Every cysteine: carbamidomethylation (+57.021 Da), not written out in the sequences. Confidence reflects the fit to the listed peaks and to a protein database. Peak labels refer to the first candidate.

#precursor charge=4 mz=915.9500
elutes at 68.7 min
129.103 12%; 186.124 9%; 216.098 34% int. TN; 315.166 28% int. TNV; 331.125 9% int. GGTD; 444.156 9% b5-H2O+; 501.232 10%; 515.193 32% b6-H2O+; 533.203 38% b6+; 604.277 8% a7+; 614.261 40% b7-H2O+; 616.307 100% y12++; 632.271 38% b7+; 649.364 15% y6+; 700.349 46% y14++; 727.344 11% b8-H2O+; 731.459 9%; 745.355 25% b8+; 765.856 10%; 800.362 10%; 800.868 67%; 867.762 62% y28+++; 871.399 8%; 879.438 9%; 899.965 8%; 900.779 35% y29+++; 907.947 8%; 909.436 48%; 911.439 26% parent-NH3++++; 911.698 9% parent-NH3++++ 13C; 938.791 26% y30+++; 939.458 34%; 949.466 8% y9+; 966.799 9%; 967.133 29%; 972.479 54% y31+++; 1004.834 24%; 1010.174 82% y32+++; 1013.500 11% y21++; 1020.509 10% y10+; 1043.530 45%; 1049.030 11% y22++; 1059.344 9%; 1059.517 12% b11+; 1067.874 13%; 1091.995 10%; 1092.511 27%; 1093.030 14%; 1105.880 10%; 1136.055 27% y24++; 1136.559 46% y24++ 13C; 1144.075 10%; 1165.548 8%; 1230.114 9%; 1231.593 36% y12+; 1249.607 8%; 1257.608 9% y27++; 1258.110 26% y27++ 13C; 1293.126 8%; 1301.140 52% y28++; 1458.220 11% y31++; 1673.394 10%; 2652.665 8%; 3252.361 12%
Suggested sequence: MGGTDAVITNVSGSVSSAGRPASASPAPNANADGTKTSR with an M+1 precursor, probability 90%
PTMs: none
Molecular formula: C147H247N49O58S
Matched intensity: 66%
Protein match: BCL-6 corepressor (BCOR, Q6W2J9)
Position in protein: 547-585
Precursor neutral mass: 3659.771 Da (M+1 peak)

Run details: Organism: Homo sapiens. The sample: strain: K562; material: cytoplasmic fraction; extract: total protein; method: nanoLC-MS/MS Q Exactive Plus, data-dependent. Digest: trypsin. Method used for fragmentation: HCD.